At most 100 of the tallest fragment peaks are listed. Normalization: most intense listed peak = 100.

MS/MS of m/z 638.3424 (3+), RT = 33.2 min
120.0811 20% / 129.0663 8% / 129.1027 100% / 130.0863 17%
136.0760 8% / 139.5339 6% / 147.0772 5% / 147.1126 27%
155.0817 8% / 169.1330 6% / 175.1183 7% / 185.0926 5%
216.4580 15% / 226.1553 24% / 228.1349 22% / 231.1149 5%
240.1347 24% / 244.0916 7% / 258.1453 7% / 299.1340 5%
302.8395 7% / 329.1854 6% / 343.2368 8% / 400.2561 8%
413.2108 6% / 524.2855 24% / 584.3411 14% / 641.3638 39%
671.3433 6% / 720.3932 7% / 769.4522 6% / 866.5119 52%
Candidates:
1. AGVEKGEFTQPKGPSGPVK | 99%
Bonds covered: 10 of 18
Matched peaks: 129.1027 = y1-18 | 866.5119 = y9 | 641.3638 = y7 | 147.1126 = y1 | 226.1553 = PK internal | 240.1347 = EK-18 internal | 524.2855 = b6-18 | 228.1349 = b3 | 120.0811 = imm. F | 130.0863 = y1-17 | 584.3411 = y6 | 400.2561 = y4 | 343.2368 = y3 | 129.0663 = b2 | 155.0817 = GP internal | 258.1453 = EK internal | 769.4522 = y8 | 671.3433 = b7 | 185.0926 = PS internal | 299.1340 = GPSG internal

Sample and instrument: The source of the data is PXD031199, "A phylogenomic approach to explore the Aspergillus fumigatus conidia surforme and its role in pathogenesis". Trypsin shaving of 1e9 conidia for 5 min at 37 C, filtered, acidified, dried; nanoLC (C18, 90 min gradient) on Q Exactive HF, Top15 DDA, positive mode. The sample: material: conidial surface peptides (trypsin shaving); medium: potato dextrose agar. Protein digestion was performed with trypsin. Instrument used: Q Exactive HF.